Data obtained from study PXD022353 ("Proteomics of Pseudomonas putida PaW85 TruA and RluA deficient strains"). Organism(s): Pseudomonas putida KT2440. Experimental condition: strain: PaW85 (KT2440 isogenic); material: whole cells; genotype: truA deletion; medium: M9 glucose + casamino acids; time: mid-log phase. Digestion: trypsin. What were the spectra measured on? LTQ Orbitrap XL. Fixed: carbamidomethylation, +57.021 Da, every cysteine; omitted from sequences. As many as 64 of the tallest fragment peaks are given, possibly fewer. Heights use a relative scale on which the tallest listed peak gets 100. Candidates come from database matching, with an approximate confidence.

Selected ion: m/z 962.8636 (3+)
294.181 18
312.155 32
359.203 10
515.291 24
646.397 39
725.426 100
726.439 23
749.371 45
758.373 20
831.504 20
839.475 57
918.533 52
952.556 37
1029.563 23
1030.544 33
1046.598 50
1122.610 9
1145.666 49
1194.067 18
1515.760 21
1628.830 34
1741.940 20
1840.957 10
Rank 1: IVETLTRLEDDETLLVQSGKPVGVFK - high
Modified residues: none; Elemental formula: C129H216N32O42; Theoretical neutral mass: 2885.5750 Da; Precursor mass error: -2.1 ppm; Share of listed intensity explained: 57%; Bond coverage: 8 of 25; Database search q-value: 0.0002; Species: Pseudomonas putida; Measured neutral mass: 2885.569 Da
Fragment assignments: y2+ at 294.18 | y10-NH3++ at 515.29 | y6+ at 646.40 | b13-H2O++ at 749.37 | b13++ at 758.37 | y8+ at 831.50 | y9+ at 918.53 | y10-NH3+ at 1029.56 | y10+ at 1046.60 | y11+ at 1145.67 | b13+ at 1515.76 | b14+ at 1628.83 | b15+ at 1741.94 | b16+ at 1840.96